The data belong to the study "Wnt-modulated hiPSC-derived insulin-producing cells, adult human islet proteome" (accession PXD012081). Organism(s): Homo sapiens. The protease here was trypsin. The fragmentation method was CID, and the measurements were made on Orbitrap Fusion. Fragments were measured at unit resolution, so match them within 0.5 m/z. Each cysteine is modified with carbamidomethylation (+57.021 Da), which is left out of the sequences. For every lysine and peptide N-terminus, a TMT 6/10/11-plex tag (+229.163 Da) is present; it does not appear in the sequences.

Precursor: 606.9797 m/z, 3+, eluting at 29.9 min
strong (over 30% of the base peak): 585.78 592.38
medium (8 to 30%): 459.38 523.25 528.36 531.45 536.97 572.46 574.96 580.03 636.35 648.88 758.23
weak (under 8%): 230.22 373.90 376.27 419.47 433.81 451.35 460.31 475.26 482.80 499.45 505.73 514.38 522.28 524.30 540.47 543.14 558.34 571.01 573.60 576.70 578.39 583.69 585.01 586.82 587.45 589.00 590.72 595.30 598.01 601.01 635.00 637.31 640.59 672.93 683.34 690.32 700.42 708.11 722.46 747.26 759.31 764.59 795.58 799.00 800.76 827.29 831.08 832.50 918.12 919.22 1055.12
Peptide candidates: {"SSAPGECHQIM(ox)K": "99%"}
Mods: oxidation on M11 | Elemental formula: C70[13C]8H129N19[15N]2O24S2 | Intensity explained: 36% | Cleavages seen: 8 of 11 | Protein's organism: Homo sapiens | Order not fixed by the main ion series: S1-A3, G5-E6
Labelled peaks:
- b7²⁺, 459.38
- b3, 475.26
- y2, 523.25
- y2+i, 524.30
- b8²⁺, 528.36
- y6²⁺, 531.45
- b4, 572.46
- b4+i, 573.60
- b9²⁺, 592.38
- y3, 636.35
- y3+i, 637.31
- b10²⁺, 648.88
- y9²⁺, 672.93
- b11²⁺, 722.46
- b6, 758.23
- b6+i, 759.31
- y4, 764.59